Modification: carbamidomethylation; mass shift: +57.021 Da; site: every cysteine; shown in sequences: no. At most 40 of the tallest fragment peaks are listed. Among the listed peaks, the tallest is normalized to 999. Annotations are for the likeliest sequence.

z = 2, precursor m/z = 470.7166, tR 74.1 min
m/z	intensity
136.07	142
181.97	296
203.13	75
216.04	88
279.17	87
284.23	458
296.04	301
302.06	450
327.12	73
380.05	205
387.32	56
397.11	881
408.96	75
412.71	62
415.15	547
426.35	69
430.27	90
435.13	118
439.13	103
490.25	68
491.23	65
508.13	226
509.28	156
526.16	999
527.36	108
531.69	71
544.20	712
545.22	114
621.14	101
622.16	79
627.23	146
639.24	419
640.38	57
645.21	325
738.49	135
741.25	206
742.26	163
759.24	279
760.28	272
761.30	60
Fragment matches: {"y1": 181.97, "y2": 296.04, "y3": 397.11, "y4": 526.16, "y5": 639.24, "b2": 203.13, "b3": 302.06, "b4": 415.15, "b5": 544.20, "b6": 645.21, "b7": 759.24, "y3-17": 380.05, "y4-18": 508.13, "y5-18": 621.14, "b6-18": 627.23, "b7-18": 741.25, "imm. Y": 136.07, "b5 isotope": 545.22, "y5 isotope": 640.38}
Best candidate: DSVIETNY, near certain
Modifications: none
Error: +0.1 ppm
Share of listed intensity explained: 73%
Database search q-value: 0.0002
Protein: ATP-dependent RNA helicase eIF4A (tif1, P47943)
Taxon: Schizosaccharomyces pombe
Order not shown by the fragments: D1-S2

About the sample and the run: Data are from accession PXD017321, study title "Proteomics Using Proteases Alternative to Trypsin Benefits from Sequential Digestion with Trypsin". This one is from Schizosaccharomyces pombe OY26. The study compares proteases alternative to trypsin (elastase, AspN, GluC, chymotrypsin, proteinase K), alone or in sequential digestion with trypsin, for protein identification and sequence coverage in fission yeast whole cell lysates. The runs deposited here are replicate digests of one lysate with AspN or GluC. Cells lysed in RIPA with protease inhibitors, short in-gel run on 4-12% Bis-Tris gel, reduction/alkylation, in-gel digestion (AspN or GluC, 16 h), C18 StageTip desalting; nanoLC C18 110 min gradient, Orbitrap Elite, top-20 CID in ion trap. The sample: strain: oy26; material: whole cell lysate; extract: in-gel digest with AspN. Enzyme: Asp-N. Fragment spectra were generated by CID and measured on LTQ Orbitrap Elite. Expect fragment mass errors of up to 0.5 m/z.